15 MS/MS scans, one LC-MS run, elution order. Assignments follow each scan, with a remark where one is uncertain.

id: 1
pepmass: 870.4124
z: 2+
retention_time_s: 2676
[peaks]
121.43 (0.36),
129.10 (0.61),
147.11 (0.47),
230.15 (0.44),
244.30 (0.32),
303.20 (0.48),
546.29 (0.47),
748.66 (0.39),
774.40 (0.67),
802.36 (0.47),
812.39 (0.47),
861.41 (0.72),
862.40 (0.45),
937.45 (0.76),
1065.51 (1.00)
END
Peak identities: {"y1+ +K": 147.11, "y3+ +GV": 303.20, "y5+ +NE": 546.29, "y7+ +VE": 774.40, "y8+ +Y": 937.45, "y9+ +Q": 1065.51, "y14++": 812.39, "b7+": 802.36, "y1-H2O+": 129.10, "precursor-NH3++": 861.41, "int. TK": 230.15}
Proposed peptide: DAEETKQYVENEGVK picked at isotope +1 (0.99)
Mods: none | Residues the ladder does not order: A2-K6, V9-E10, N11-E12, G13-V14

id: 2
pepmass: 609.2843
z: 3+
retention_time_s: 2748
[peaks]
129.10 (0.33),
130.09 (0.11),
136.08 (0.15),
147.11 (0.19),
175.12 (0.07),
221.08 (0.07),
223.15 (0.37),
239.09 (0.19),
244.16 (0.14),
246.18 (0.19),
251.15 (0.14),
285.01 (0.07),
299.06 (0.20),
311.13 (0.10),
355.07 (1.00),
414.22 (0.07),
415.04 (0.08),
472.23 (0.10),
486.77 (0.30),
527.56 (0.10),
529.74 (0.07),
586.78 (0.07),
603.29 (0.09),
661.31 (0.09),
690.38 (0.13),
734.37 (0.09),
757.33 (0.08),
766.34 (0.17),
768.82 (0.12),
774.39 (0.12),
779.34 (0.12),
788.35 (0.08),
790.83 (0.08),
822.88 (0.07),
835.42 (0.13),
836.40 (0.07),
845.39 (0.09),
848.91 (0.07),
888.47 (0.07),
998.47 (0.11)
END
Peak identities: {"y1+ +K": 147.11, "y2+ +V": 246.18, "y14++": 788.35, "b2+ +HI": 251.15, "b14++": 790.83, "y1-H2O+": 129.10, "y1-NH3+": 130.09, "y14-H2O++": 779.34, "a2+": 223.15}
Proposed peptide: HIGTPHEVLEEGQDVK, carrying a calcium ion in place of two protons (+37.947 Da) at an undetermined site (0.40); else something else (0.60)

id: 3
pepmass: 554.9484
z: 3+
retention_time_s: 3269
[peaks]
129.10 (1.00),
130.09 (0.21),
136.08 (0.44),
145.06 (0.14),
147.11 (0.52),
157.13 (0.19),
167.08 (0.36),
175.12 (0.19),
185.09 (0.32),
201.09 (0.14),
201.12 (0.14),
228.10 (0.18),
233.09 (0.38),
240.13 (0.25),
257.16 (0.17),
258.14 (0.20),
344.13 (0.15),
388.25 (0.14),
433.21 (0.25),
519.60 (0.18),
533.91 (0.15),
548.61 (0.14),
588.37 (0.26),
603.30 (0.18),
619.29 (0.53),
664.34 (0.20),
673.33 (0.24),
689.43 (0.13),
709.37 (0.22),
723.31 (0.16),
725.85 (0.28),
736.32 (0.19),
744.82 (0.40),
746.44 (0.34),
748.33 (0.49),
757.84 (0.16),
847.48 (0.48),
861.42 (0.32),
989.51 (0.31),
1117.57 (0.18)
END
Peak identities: {"y1+ +R": 175.12, "y4+ +SNG": 433.21, "y5+ +W": 619.29, "y6+ +E": 748.33, "y7+ +L": 861.42, "y8+ +K": 989.51, "y9+ +Q": 1117.57, "b2+ +SG": 145.06, "y11-H2O++": 664.34, "b3-H2O+": 228.10, "precursor-H2O+++": 548.61}
Proposed peptide: SGTAEVQKLEWSNGR picked at isotope +1 (0.99)
Mods: none | Residues the ladder does not order: S1-G2, T3-V6, S12-G14

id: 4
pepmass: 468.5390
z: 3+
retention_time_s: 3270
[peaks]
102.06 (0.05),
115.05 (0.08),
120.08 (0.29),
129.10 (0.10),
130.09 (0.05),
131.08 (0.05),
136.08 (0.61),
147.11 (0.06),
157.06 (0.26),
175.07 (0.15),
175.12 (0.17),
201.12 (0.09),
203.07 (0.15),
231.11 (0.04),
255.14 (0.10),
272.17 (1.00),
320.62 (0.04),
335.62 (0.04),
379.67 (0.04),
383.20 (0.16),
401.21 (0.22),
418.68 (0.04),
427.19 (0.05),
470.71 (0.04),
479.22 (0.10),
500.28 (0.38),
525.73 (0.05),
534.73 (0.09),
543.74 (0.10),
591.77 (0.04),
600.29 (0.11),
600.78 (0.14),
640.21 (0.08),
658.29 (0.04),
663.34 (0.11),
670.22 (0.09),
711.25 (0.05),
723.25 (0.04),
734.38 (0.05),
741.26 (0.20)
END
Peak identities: {"y1+ +R": 175.12, "y2+ +P": 272.17, "y3+ +E": 401.21, "y4+ +V": 500.28, "y5+ +Y": 663.34, "y6+ +A": 734.38, "b2+ +SD": 203.07, "b6+": 670.22, "b7+ +A": 741.26, "y2-NH3+": 255.14, "y3-H2O+": 383.20, "b7-H2O+": 723.25, "a2+": 175.07, "imm(E)": 102.06, "imm(Y)": 136.08}
Proposed peptide: SDIESNAYVEPR with an aluminium ion in place of three protons (+23.958 Da); the site is not settled (0.90)

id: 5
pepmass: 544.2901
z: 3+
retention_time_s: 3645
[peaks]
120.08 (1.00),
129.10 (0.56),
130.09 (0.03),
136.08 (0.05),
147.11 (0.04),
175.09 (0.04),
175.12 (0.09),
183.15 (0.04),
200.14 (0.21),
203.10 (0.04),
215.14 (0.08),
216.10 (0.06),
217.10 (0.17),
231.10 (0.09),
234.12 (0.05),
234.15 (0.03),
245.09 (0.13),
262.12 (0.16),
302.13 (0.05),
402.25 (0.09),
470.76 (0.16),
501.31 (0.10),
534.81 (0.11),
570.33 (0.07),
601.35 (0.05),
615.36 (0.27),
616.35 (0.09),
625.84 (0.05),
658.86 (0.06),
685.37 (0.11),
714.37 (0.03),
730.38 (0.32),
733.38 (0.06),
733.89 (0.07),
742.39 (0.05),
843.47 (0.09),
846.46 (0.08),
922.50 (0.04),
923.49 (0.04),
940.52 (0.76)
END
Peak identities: {"y1+ +R": 175.12, "y3+ +NI": 402.25, "y4+ +V": 501.31, "y5+ +N": 615.36, "y6+ +N(deam)": 730.38, "y7+ +L": 843.47, "y8+ +P": 940.52, "y8++": 470.76, "y9++ +K": 534.81, "y10++ +A": 570.33, "y12++ +TE": 685.37, "y13++ +N": 742.39, "b2+ +FN": 262.12, "y8-NH3+": 923.49, "y11-H2O++": 625.84, "y13-H2O++": 733.38, "y13-NH3++": 733.89, "b2-NH3+": 245.09, "a2+": 234.12, "int. AK": 200.14, "int. TE-CO": 203.10, "int. NT": 216.10, "int. TE": 231.10, "int. TEA": 302.13, "imm(F)": 120.08}
Proposed peptide: FNTEAKPLN(deam)NVNIR (0.90); else FNTEAKPLNN(deam)VNIR (0.10)
These differ only in where the modification sits.
Mods: deamidation on N9 | Residues the ladder does not order: T3-E4, N12-I13

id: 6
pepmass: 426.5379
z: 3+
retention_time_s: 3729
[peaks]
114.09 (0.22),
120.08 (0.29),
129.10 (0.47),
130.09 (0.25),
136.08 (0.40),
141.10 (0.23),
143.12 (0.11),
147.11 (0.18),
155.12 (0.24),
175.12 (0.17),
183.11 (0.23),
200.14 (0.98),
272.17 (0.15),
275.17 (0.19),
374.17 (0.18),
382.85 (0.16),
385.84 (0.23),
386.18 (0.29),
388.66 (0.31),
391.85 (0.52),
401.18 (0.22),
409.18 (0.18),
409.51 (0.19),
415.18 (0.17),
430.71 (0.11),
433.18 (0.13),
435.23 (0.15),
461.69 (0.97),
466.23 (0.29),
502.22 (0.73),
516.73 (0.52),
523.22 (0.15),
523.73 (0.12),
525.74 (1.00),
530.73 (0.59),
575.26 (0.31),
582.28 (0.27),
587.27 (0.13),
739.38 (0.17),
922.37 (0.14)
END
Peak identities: {"y1+ +K": 147.11, "y3+ +AG": 275.17, "y10++": 525.74, "y11++ +I": 582.28, "b9++": 502.22, "y1-H2O+": 129.10, "y1-NH3+": 130.09, "y10-H2O++": 516.73, "a2+": 200.14}
Proposed peptide: NIGIMAHIDAGK plus a calcium ion in place of two protons (+37.947 Da), site not determined (0.40); else something else (0.60)

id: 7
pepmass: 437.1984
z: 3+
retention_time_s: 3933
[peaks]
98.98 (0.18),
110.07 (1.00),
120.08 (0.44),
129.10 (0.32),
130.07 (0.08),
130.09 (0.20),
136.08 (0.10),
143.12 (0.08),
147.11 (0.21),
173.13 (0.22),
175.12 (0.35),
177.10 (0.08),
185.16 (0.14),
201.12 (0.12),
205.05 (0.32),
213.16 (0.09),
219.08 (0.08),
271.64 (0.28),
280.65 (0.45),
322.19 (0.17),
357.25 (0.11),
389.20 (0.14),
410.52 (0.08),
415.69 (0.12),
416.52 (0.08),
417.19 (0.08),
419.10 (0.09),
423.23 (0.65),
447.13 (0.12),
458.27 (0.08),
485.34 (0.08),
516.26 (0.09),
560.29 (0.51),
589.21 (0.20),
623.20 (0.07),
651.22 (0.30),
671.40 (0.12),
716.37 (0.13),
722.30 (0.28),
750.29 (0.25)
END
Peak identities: {"y1+ +R": 175.12, "y2+ +F": 322.19, "y3+ +T": 423.23, "y4+ +H": 560.29, "y4++": 280.65, "y6+ +GV": 716.37, "y9++ +E(-h2o)GF": 516.26, "b4+": 447.13, "b6+ +FG": 651.22, "b7+ +V": 750.29, "y4-H2O++": 271.64, "a7+": 722.30, "imm(H)": 110.07, "imm(F)": 120.08}
Proposed peptide: M(ox)ME(-h2o)GFGVHTFR (0.70); else MM(ox)E(-h2o)GFGVHTFR (0.20); else something else (0.10)
These differ only in where the modification sits.

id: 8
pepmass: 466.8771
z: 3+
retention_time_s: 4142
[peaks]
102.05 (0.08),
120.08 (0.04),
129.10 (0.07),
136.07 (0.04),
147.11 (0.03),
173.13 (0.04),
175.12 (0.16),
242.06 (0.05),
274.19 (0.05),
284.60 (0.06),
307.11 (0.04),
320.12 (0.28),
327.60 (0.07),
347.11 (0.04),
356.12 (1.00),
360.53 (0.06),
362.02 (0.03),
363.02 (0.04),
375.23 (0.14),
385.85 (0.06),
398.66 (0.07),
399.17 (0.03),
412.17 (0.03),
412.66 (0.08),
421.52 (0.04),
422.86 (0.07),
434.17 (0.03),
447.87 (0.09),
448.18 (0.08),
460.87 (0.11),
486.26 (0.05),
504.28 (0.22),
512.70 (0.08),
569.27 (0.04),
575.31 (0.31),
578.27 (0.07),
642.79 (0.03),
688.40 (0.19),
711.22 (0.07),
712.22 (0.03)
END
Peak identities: {"y1+ +R": 175.12, "y2+ +V": 274.19, "y3+ +T": 375.23, "y4+ +E": 504.28, "y5+ +A": 575.31, "y6+ +L": 688.40, "y11++": 578.27, "y11+++": 385.85, "y12++ +E": 642.79, "y13+++ +G": 447.87, "b8+": 711.22, "y4-H2O+": 486.26, "y11-H2O++": 569.27, "precursor-H2O+++": 460.87, "imm(E)": 102.05}
Proposed peptide: GGEGGSIDLAETVR with a calcium ion in place of two protons (+37.947 Da) (unlocalised) (0.90)

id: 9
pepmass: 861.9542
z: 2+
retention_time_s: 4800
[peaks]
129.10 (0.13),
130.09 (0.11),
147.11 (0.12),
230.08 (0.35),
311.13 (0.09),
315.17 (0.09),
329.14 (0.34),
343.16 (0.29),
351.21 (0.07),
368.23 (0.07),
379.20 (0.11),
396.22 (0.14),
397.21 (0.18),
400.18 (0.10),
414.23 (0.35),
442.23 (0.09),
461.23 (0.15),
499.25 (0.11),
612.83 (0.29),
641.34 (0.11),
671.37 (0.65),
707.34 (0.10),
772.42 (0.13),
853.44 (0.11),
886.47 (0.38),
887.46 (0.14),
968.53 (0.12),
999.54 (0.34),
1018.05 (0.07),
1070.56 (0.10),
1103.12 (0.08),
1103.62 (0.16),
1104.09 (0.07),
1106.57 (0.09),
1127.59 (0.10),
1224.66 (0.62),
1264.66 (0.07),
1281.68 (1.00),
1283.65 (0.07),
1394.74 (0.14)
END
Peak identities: {"y1+ +K": 147.11, "y4+ +NAE": 461.23, "y6+ +PI": 671.37, "y7+ +T": 772.42, "y8+ +N": 886.47, "y9+ +I": 999.54, "y11+ +GA": 1127.59, "y12+ +P": 1224.66, "y12++": 612.83, "y13+ +G": 1281.68, "y13++": 641.34, "y14+ +I": 1394.74, "b3+ +VN(deam)N": 329.14, "b4+ +I": 442.23, "b5+ +G": 499.25, "y1-H2O+": 129.10, "y1-NH3+": 130.09, "y13-NH3+": 1264.66, "b3-H2O+": 311.13, "b8-NH3+": 707.34, "a4+": 414.23, "precursor-NH3++": 853.44, "int. N(deam)N": 230.08, "int. N(deam)NI": 343.16, "int. PINA": 396.22, "int. N(deam)NIG": 400.18}
Proposed peptide: VN(deam)NIGPGAINTPINAEK (0.85); else VNN(deam)IGPGAINTPINAEK (0.15)
These differ only in where the modification sits.
Mods: deamidation on N2 | Residues the ladder does not order: V1-N3, G7-A8, P12-I13, N14-E16

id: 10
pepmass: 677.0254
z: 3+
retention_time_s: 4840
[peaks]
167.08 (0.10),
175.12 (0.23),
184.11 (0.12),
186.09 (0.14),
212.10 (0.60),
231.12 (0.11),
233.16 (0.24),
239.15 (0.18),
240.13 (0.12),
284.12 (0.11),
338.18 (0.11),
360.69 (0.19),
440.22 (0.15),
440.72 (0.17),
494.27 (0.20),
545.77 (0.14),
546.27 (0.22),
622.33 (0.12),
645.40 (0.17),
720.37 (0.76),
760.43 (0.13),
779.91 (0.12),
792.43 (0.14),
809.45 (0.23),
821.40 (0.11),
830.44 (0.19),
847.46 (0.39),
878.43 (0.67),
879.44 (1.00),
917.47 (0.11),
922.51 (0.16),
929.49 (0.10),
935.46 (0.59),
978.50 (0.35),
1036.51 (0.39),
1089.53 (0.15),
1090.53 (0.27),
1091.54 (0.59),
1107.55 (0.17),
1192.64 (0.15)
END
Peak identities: {"y1+ +R": 175.12, "y2+ +Y": 338.18, "y4+ +GV": 494.27, "y6+ +PE": 720.37, "y6++": 360.69, "y7+ +T": 821.40, "y8+ +G": 878.43, "y9+ +G": 935.46, "y10+ +T": 1036.51, "y11+ +A": 1107.55, "b8+": 809.45, "y11-H2O+": 1089.53, "b2-H2O+": 239.15, "b2-NH3+": 240.13, "b8-NH3+": 792.43, "int. PDA": 284.12}
Proposed peptide: QKPDAVLGLATGGTPEGVYR (0.99)
Mods: none | Residues the ladder does not order: Q1-G8, P15-E16, G17-V18

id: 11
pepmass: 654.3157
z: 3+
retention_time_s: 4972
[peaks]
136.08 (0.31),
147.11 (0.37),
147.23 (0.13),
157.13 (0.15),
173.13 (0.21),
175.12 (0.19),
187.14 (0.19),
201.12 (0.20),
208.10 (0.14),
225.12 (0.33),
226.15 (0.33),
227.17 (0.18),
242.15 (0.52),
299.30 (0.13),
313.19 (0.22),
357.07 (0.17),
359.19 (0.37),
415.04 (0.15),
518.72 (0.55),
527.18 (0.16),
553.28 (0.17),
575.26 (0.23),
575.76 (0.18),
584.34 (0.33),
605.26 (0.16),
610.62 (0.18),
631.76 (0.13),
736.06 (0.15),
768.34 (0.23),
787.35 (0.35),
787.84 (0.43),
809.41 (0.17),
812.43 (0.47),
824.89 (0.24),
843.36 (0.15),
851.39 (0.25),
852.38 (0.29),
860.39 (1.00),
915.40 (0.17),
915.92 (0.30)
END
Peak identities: {"y1+ +K": 147.11, "y3+ +PD": 359.19, "y5+ +PK": 584.34, "y7+ +PM": 812.43, "y13++": 768.34, "y15++ +AL": 860.39, "b2+ +LQ": 242.15, "b3+ +A": 313.19, "y15-H2O++": 851.39, "y16-NH3++": 915.92, "b2-NH3+": 225.12, "int. PK": 226.15}
Proposed peptide: LQALEQAEDLPMPKPDK, carrying a calcium ion in place of two protons (+37.947 Da) at an undetermined site (0.40); else something else (0.60)

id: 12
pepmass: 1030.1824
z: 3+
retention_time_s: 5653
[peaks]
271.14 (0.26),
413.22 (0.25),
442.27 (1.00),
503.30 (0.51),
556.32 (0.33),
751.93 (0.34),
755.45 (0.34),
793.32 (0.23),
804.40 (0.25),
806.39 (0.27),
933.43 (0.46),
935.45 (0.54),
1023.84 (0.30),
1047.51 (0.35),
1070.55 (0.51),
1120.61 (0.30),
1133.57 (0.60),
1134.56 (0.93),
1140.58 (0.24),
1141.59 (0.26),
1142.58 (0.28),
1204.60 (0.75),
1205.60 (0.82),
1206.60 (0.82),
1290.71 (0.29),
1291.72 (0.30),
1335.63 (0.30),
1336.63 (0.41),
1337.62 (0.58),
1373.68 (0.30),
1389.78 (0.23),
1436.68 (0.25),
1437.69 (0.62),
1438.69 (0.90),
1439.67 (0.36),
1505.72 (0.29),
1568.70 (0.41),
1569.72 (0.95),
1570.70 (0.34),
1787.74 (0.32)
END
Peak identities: {"y6+": 755.45, "y8++ +HL": 503.30, "y9+ +D": 1120.61, "y11+ +GI": 1290.71, "y12+ +V": 1389.78, "y13++ +I": 751.93, "b14++": 793.32, "b24++": 1336.63, "precursor-H2O+++": 1023.84, "y11+ isotope": 1291.72}
Proposed peptide: APDFTRFEASC(cam)TSDIVGIDHLTHTLKR picked at isotope +1 (0.90)
Mods: carbamidomethylation on C11 | Residues the ladder does not order: A1-D14, G17-I18, H20-L21, T22-T24, L25-R27

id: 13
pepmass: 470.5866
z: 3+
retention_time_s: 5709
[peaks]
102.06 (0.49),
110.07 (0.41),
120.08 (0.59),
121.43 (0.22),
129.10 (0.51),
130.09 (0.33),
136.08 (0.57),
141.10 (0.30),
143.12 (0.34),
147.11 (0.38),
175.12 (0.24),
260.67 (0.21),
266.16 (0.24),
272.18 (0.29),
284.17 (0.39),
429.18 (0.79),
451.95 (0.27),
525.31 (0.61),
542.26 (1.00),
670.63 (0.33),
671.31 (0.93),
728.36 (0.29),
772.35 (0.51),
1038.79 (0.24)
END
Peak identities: {"y1+ +K": 147.11, "y2+ +H": 284.17, "y4+ +LQ": 525.31, "b4+": 429.18, "b5+ +I": 542.26, "b6+ +E": 671.31, "b7+ +T": 772.35, "y1-H2O+": 129.10, "y1-NH3+": 130.09, "y2-H2O+": 266.16, "imm(E)": 102.06, "imm(H)": 110.07}
Proposed peptide: M(ox)LGE(-h2o)IETLLQHK (0.55); else M(ox)LGEIE(-h2o)TLLQHK (0.15); else M(ox)LGEIET(-h2o)LLQHK (0.10); else something else (0.20)
These differ only in where the modification sits.

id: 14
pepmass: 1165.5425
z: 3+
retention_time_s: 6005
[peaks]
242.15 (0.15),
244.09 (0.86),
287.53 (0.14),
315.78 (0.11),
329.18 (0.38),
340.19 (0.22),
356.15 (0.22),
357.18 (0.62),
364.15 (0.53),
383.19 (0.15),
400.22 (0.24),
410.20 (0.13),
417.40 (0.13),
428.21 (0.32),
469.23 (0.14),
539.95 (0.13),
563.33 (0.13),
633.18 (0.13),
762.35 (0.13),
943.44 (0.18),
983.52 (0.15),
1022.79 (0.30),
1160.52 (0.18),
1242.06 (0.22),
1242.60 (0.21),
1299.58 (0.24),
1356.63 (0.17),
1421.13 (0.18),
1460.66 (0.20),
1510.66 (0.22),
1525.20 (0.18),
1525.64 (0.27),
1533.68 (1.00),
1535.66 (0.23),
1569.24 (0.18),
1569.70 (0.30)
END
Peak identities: {"y5+": 563.33, "y8+ +KYE": 983.52, "y21++": 1242.06, "y22++ +D": 1299.58, "y26++": 1533.68, "y27++ +A": 1569.24, "b3+ +DAG": 244.09, "b4+ +L": 357.18, "b5+ +A": 428.21, "y26-NH3++": 1525.20, "b5-H2O+": 410.20, "a4+": 329.18, "a5+": 400.22, "int. AGL": 242.15, "int. PEE": 356.15, "int. PEEI": 469.23}
Proposed peptide: DAGLAPEEIDYINAHGTSTYYNDKYETMAIK picked at isotope +1 (0.60); else something else (0.40)

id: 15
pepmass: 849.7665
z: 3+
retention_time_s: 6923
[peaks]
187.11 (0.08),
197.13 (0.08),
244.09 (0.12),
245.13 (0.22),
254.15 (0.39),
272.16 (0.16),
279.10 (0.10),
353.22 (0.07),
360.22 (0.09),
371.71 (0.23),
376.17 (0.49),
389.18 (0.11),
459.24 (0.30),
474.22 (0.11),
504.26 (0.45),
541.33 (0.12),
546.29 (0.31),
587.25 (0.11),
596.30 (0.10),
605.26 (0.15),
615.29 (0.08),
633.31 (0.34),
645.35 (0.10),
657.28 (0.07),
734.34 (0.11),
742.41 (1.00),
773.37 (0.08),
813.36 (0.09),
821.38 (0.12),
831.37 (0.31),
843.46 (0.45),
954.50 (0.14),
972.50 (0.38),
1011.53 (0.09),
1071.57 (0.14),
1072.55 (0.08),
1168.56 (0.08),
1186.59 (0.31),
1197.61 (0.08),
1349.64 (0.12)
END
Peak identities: {"y3+ +NVK": 360.22, "y5+ +GE": 546.29, "y6+ +V": 645.35, "y7+ +P": 742.41, "y7++": 371.71, "y8+ +T": 843.46, "y9+ +E": 972.50, "y10+ +V": 1071.57, "y11+ +D": 1186.59, "y12+ +Y": 1349.64, "b3+ +ASL": 272.16, "b6+ +LGV": 541.33, "b10+": 1011.53, "b11+ +W": 1197.61, "y9-H2O+": 954.50, "y11-H2O+": 1168.56, "b3-H2O+": 254.15, "int. PV": 197.13, "int. DQ": 244.09, "int. YD": 279.10, "int. PVGENV": 596.30}
Proposed peptide: ASLLGVDQLNWYDVETPVGENVK picked at isotope +1 (0.99)
Mods: none | Residues the ladder does not order: A1-L3, L4-V6, D7-N10, G19-E20, N21-K23

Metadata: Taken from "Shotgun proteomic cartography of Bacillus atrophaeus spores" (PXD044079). Material from Bacillus atrophaeus ATCC 9372 was analysed. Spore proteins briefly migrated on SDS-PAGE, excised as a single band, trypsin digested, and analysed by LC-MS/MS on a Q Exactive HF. Sample conditions: strain: ATCC 9372; material: spores; extract: SDS-PAGE single band, trypsin digest. Proteins were cut into peptides with trypsin. Instrument: Q Exactive HF.